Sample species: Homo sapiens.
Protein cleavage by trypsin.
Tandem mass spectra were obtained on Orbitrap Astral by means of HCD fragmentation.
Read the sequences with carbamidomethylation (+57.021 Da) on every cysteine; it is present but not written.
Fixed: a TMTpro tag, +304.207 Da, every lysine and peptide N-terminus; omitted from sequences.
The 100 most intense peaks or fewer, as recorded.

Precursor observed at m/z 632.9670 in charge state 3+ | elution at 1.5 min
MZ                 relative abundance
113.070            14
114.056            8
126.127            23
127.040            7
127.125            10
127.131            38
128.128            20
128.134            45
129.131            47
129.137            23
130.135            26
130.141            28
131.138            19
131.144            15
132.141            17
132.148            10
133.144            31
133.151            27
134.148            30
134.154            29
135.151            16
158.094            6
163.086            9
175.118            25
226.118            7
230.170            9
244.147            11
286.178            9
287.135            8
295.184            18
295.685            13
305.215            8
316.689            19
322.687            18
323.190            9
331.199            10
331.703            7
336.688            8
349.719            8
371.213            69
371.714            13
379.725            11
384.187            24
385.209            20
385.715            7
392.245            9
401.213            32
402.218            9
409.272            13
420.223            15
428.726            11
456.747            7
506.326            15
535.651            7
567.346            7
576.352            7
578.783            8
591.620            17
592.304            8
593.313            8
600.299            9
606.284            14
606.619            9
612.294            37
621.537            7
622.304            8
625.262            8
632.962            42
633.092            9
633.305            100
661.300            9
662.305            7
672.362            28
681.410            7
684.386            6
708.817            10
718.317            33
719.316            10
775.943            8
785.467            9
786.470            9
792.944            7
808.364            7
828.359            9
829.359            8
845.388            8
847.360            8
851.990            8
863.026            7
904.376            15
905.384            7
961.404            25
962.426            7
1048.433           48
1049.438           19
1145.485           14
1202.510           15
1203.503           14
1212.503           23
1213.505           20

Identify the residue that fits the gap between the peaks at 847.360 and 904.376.
The two peaks differ by 57.016; this matches glycine (G), residue mass 57.021.

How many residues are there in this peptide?
Peptide length = 15 residues.

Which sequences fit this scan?
SRM[Oxidation]GPSGGEGMEPER, firm

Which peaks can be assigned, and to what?
- 175.12: y1
- 401.21: y3
- 661.30: y5
- 718.32: y6
- 847.36: y7
- 904.38: y8
- 961.40: y9
- 1048.43: y10
- 1145.49: y11
- 1202.51: y12
- 392.25: b1
- 158.09: y1-NH3
- 287.14: y2-NH3
- 384.19: y3-NH3
- 632.96: p+++
- 305.22: intact tag
- 126.13: reporter ion
- 127.13: reporter ion
- 127.13: reporter ion
- 128.13: reporter ion
- 128.13: reporter ion
- 129.13: reporter ion
- 129.14: reporter ion
- 130.14: reporter ion
- 130.14: reporter ion
- 131.14: reporter ion
- 131.14: reporter ion
- 132.14: reporter ion
- 132.15: reporter ion
- 133.14: reporter ion
- 133.15: reporter ion
- 134.15: reporter ion
- 134.15: reporter ion
- 135.15: reporter ion
- 402.22: y3 iso1
- 662.31: y5 iso1
- 719.32: y6 iso1
- 905.38: y8 iso1
- 1049.44: y10 iso1
- 1203.50: y12 iso1

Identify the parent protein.
LIM and SH3 domain protein 1 (LASP1, Q14847), residues 129 to 143.

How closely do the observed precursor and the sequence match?
With a calculated m/z of 632.9670, the error comes to +0.1 ppm.

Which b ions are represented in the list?
b1.

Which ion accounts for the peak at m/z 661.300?
m/z 661.300 is due to y5, that is, the last 5 residues (MEPER), charge 1+.